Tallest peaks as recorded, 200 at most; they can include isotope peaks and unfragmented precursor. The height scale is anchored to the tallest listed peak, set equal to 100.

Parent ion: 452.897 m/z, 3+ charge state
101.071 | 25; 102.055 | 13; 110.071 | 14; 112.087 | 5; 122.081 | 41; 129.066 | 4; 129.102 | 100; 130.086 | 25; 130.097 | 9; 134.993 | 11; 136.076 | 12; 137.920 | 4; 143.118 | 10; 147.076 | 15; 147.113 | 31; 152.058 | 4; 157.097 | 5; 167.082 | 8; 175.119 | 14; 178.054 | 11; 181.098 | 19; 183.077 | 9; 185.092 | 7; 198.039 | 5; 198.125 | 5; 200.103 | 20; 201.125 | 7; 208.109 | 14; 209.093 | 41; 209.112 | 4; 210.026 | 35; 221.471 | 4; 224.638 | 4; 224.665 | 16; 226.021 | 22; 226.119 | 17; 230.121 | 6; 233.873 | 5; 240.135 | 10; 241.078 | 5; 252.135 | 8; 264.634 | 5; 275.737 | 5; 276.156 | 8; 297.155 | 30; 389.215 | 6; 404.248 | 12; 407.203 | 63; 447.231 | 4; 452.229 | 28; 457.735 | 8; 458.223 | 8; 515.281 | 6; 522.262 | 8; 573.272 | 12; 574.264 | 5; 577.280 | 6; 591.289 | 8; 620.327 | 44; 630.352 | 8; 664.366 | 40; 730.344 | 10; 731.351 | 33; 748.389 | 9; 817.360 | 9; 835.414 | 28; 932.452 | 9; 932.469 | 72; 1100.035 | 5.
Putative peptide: QPAQPSQSEKEK
Probability correct: 99%
Competing matches: none found
Modified residues: none; Explained intensity: 58%; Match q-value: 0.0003; Protein's organism: Saccharomyces cerevisiae
Peaks accounted for:
147.113	y(1)
276.156	y(2)
404.248	y(3)
620.327	y(5)
748.389	y(6)
835.414	y(7)
932.469	y(8)
226.119	b(2)
297.155	b(3)
522.262	b(5)
129.102	y(1)-18
130.086	y(1)-17
515.281	y(4)-18
731.351	y(6)-17
457.735	y(8)-18(2+)
458.223	y(8)-17(2+)
208.109	b(2)-18
209.093	b(2)-17
407.203	b(4)-18
591.289	b(6)-18
101.071	a(1)
198.125	a(2)
157.097	int PS-28
167.082	int PS-18
185.092	int PS
200.103	int AQ
102.055	imm E
209.112	b(2)-18 isotope

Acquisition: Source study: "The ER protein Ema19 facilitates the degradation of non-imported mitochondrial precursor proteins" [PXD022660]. Organisms in this study: Chlamydomonas reinhardtii and Saccharomyces cerevisiae. The study asks how the ER membrane protein Ema19 affects the fate of mitochondrial precursor proteins that fail to be imported in yeast. Recorded for this sample: material: cell lysate; medium: full medium with 2% glucose; extract: GFP-Trap co-immunoprecipitation, on-bead tryptic digest. The peptides result from digestion with trypsin. Acquisition was done on Q Exactive HF. The peak lists were processed by MaxQuant, which moves fragments of known charge to their 1+ m/z.